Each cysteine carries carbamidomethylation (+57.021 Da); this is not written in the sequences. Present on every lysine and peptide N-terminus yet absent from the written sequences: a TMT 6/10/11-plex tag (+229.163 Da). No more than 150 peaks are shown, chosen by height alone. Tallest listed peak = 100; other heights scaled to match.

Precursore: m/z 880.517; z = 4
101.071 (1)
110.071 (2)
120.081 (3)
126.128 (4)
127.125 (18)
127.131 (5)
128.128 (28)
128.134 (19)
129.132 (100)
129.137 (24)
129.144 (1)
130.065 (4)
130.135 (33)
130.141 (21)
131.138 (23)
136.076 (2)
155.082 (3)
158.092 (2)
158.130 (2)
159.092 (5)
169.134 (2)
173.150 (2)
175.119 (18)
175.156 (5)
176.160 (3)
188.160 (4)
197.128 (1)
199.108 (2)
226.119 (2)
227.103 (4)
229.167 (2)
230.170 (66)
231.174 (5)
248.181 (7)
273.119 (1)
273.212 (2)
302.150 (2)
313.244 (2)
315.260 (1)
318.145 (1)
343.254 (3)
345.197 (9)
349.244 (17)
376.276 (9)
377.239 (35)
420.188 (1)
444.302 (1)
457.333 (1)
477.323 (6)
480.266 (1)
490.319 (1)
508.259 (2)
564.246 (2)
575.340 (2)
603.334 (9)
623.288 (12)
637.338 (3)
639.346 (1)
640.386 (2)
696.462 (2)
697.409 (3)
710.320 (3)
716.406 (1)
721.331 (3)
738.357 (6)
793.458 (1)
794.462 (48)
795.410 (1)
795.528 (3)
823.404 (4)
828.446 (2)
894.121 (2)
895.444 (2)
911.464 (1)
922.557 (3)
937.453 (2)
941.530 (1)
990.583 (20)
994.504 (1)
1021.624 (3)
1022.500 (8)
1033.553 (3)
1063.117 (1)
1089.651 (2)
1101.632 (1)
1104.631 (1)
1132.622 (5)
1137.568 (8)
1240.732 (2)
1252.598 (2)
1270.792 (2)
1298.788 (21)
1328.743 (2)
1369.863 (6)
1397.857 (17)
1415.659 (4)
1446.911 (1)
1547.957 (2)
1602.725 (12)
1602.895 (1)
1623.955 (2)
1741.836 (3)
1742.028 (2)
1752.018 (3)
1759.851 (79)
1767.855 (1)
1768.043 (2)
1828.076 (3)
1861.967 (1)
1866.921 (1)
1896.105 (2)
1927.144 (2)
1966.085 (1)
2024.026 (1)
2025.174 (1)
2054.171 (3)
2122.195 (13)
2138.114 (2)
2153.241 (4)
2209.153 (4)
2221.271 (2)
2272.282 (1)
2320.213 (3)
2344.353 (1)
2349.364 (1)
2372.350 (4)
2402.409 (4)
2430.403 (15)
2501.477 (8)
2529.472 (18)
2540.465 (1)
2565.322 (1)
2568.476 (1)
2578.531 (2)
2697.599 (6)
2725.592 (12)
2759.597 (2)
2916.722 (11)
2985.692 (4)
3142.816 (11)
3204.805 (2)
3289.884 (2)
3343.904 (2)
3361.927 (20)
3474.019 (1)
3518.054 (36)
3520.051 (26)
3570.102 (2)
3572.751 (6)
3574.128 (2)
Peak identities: 101.071 is immonium Q; 120.081 is immonium F; 126.128 is reporter ion; 127.125 is reporter ion; 127.131 is reporter ion; 128.128 is reporter ion; 128.134 is reporter ion; 129.132 is reporter ion; 129.137 is reporter ion; 129.144 is reporter ion; 130.135 is reporter ion; 130.141 is reporter ion; 131.138 is reporter ion; 136.076 is immonium Y; 226.119 is int PGA; 230.170 is intact tag; 231.174 is intact tag 13C; 318.145 is int PGY; 349.244 is a1; 376.276 is y1; 377.239 is b1; 477.323 is y2; 575.340 is a3; 603.334 is b3; 640.386 is y3; 696.462 is int PGAIK; 697.409 is y4; 794.462 is y5; 795.528 is int PGAIKV; 828.446 is b6; 941.530 is b7; 990.583 is y7; 1089.651 is y8; 1270.792 is a8; 1298.788 is b8; 1369.863 is a9; 1397.857 is b9; 1446.911 is y9; 1547.957 is y10; 1623.955 is b11; 1752.018 is b12; 1768.043 is y12; 1896.105 is y13; 2122.195 is y15; 2221.271 is y16; 2402.409 is a16; 2430.403 is b16; 2501.477 is a17; 2529.472 is b17; 2578.531 is y17; 2697.599 is a19; 2725.592 is b19; 2916.722 is y21; 3142.816 is y23
Top candidate: FPEPGAIKVPEQGYTKVPVPGYTK 99%
Modified residues: only the fixed ones | Calculated monoisotopic mass: 3518.0360 Da | Intensity explained: 61% | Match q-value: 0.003 | Protein match: Small proline-rich protein 3 (SPRR3, Q9UBC9) | Residues: 125-148 | Species: Homo sapiens

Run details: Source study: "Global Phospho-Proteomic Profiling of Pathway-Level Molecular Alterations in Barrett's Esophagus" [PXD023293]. Species: Homo sapiens. Recorded for this sample: material: esophageal biopsy; multiplexed: Barrett's esophagus, paired adjacent normal and non-Barrett's control biopsies. Proteins were cut into peptides with trypsin. Acquired on Q Exactive HF-X. Where isotope peaks gave a fragment's charge, it was converted to its singly charged m/z.